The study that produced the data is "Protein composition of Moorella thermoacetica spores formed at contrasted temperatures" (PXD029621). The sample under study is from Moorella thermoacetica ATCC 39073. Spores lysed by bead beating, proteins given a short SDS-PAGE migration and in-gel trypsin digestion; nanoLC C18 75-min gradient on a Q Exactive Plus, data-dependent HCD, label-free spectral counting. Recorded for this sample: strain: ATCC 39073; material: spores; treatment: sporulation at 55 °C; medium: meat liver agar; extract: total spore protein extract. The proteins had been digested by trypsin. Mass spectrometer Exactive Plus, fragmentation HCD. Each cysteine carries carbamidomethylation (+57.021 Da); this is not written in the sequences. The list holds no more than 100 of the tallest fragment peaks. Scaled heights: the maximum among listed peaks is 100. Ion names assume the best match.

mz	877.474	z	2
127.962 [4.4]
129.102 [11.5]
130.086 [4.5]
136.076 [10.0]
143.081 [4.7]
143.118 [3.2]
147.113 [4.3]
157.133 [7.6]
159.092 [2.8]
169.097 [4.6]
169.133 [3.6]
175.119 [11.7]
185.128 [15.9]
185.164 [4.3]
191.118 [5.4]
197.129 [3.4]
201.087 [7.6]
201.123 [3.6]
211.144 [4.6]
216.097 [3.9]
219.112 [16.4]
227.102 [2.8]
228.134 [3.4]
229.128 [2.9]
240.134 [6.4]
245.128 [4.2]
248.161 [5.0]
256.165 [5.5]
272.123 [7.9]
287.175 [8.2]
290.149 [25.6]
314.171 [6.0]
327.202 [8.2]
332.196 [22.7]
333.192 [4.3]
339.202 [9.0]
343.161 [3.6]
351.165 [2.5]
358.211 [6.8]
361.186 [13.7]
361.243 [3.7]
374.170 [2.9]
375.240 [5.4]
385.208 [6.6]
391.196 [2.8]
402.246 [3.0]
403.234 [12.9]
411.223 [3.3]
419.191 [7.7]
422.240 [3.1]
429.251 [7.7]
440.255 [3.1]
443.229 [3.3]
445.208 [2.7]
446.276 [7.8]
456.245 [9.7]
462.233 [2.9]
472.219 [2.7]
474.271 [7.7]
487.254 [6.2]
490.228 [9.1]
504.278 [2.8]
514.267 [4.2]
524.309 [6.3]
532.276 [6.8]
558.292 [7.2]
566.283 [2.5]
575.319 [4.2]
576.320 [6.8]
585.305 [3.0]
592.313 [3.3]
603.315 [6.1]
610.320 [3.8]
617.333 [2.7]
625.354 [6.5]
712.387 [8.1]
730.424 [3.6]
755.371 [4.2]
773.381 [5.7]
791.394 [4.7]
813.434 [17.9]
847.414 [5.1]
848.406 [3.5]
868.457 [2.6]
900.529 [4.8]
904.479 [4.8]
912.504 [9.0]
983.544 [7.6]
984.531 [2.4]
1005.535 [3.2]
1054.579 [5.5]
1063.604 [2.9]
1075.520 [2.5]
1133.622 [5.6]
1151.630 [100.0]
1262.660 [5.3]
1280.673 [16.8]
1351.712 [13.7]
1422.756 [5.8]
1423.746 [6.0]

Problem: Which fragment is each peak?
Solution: y1 147.113, y2 248.161, y3 361.243, y4 524.309, y5 625.354, y6 712.387, y7 813.434, y8 912.504, y9 983.544, y10 1054.579, y11 1151.630, y11++ 576.320, y12 1280.673, y13 1351.712, y14 1422.756, b2 185.128, b3 332.196, b4 403.234, b5 474.271, b6 603.315, y1-H2O 129.102, y1-NH3 130.086, y11-H2O 1133.622, y12-H2O 1262.660, b6-H2O 585.305, a2 157.133, a4 375.240, a5 446.276, a6 575.319, internal AA 143.081, internal PA 169.097, internal AF-CO 191.118, internal AE 201.087, internal VT 201.123, internal AF 219.112, internal EP 227.102, internal PAA 240.134, internal AAE 272.123, internal AFA 290.149, internal PAAV 339.202, internal AFAA 361.186, internal FAAE 419.191, imm. Y 136.076

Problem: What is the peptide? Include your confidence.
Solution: LAFAAEPAAVTSTYLTK, 99%

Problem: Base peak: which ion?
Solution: Ion y11 is the peak at m/z 1151.630: the last 11 residues (PAAVTSTYLTK), charge 1+.